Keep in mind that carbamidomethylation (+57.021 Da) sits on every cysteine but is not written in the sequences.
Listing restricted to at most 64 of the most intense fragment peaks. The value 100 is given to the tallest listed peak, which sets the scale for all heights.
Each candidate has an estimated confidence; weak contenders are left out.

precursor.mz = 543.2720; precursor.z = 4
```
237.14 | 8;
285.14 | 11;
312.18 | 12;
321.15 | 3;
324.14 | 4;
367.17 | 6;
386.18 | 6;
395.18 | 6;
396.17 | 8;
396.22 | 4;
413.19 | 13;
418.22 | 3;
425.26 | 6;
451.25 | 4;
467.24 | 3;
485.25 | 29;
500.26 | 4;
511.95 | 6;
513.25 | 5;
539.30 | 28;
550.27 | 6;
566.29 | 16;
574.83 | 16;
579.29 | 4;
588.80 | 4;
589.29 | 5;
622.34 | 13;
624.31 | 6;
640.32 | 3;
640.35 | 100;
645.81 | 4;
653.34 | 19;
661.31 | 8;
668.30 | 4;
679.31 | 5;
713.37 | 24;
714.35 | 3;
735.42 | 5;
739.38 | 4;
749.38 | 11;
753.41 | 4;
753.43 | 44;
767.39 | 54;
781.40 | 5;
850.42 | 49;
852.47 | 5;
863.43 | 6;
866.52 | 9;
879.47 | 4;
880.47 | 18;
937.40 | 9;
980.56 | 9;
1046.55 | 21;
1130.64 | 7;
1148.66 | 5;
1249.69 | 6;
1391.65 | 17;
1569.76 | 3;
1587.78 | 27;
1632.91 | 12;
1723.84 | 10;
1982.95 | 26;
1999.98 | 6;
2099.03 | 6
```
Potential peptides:
- AVQFHPVTDEPVHFDLYR 0.99
PTMs: none | Monoisotopic mass: 2169.0643 Da | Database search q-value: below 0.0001 | From protein: Large ribosomal subunit protein bL25 (rplY, B8GZU9) | Residues: 78-95 | Organism: Caulobacter vibrioides | Neutral mass: 2169.059 Da
Matched peaks:
- y2-NH3, 321.15
- internal QFH, 413.19
- internal HFDL, 513.25
- y4, 566.29
- y9-H2O^2, 579.29
- y10^2, 645.81
- y5, 713.37
- y6, 850.42
- a8, 852.47
- b8-NH3, 863.43
- b8, 880.47
- y8, 1046.55
- y11, 1391.65
- y13-H2O, 1569.76
- y13, 1587.78
- y16-NH3, 1982.95
- y16, 1999.98
- y17, 2099.03

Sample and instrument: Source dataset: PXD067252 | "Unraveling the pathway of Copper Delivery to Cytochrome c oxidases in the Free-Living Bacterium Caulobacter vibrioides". The biological material was derived from Caulobacter vibrioides NA1000. Recorded for this sample: strain: NA1000; material: whole cells. Proteins were digested with trypsin. Instrument used: timsTOF Pro.